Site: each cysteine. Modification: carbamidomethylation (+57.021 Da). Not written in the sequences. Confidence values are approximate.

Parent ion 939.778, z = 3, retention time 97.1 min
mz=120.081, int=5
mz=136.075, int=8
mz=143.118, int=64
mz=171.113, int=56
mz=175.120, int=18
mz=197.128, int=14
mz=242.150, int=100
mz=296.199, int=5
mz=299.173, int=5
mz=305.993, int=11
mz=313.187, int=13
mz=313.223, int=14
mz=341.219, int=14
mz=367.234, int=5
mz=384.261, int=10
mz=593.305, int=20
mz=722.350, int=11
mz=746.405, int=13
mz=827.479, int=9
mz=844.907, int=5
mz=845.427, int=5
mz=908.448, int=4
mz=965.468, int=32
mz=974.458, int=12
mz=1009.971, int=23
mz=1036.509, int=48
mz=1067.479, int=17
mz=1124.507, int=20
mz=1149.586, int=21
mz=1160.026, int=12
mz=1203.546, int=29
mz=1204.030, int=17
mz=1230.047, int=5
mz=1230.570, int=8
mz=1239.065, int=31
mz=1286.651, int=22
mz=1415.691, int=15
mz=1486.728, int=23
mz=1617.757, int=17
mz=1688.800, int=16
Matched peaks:
175.120: y(1)
593.305: y(5)
722.350: y(6)
908.448: y(8)
965.468: y(9)
1036.509: y(10)
1149.586: y(11)
1286.651: y(12)
1415.691: y(13)
1486.728: y(14)
1617.757: y(15)
1688.800: y(16)
844.907: y(16)++
974.458: y(18)++
1009.971: y(19)++
1124.507: y(21)++
1160.026: y(22)++
1203.546: y(23)++
1239.065: y(24)++
171.113: b(2)
242.150: b(3)
341.219: b(4)
1230.047: y(24)-H2O++
143.118: a(2)
313.223: a(4)
120.081: immonium F
Possible identities: {"GIAVASANDACVAMAEHLAGSVEGFVDR": 0.99}
Calculated mass: 2816.3222 Da | Cleavages seen: 20 of 27 | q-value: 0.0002 | Organism: Clostridioides difficile | Precursor neutral mass: 2816.312 Da | Stretches of unproven order: G1-I2, N8-D9, C11-V12, S21-V22, G24-D27

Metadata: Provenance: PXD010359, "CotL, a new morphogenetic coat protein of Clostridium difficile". The analysed material came from Clostridioides difficile 630. Recorded for this sample: strain: 630; material: spores; extract: total spore proteins, urea 8 M. Proteolysis was carried out with trypsin. Spectra were acquired by HCD fragmentation; the instrument was Q Exactive HF.